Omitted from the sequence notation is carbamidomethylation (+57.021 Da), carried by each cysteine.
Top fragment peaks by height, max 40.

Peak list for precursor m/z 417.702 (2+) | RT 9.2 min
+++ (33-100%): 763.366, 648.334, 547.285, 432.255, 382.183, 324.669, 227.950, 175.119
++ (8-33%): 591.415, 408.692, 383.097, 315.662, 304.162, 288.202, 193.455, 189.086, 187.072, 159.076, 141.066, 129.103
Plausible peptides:
1) ADTDKER | 0.99
Explained intensity: 73% | Bond coverage: 6 of 6 | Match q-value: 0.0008 | Precursor neutral mass: 833.389 Da | Termini: one end was not made by the enzyme
What each peak is: 159.076 -> a2, 175.119 -> y1, 187.072 -> b2, 304.162 -> y2, 315.662 -> y5-18^2, 324.669 -> y5^2, 382.183 -> y6^2, 408.692 -> prec-18^2, 432.255 -> y3, 547.285 -> y4, 648.334 -> y5, 763.366 -> y6

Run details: Species listed for the study: Mus musculus and Heterocephalus glaber. Recorded for this sample: extract: in-gel tryptic digest. Protein digestion was performed with trypsin. Instrument used: Orbitrap Exploris 480. Fragmentation used: HCD.